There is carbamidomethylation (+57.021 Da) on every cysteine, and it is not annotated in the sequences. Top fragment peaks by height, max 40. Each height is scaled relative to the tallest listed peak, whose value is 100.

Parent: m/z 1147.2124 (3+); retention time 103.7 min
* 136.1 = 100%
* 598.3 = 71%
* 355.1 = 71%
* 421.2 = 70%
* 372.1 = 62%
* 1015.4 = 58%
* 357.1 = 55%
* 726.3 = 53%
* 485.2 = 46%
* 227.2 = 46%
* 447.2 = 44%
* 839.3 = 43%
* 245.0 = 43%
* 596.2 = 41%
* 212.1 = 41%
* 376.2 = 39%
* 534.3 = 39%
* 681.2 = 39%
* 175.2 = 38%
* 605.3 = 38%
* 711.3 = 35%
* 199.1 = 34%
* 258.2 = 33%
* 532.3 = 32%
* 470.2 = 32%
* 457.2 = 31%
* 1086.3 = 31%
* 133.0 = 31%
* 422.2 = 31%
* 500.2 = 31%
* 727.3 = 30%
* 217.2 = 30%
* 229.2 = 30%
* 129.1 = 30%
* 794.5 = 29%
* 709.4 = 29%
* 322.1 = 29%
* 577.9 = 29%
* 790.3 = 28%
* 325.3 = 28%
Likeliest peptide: GAPNCLLLSDLPFMAYATPEQACENAAIVM(ox)R
Chance of being right: 0.90
Chemical formula: C148H235N39O47S4; Error: +2.1 ppm; Share of listed intensity explained: 40%; Bond coverage: 10 of 30; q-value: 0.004; Measured neutral mass: 3438.615 Da; Stretches of unproven order: G1-A2, P3-C5, L8-L11, P12-E24, N25-A26
What each peak is:
b_2	129.1
imm(Y)	136.1
y_1	175.2
y_2	322.1
y_3	421.2
b_5	500.2
y_4	534.3
b_11++	577.9
b_6-NH3	596.2
y_5	605.3
b_7-NH3	709.4
b_7	726.3
b_7 13C	727.3
y_7	790.3
y_14-H2O++	794.5
b_8 or y_15++	839.3

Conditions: organism=Salmonella phage SPN3US. The sample: material: cells; medium: M9CA medium with glucose. For digestion, trypsin was used. Acquired on Orbitrap Fusion Lumos. MS2 resolution: low (0.5 m/z tolerance).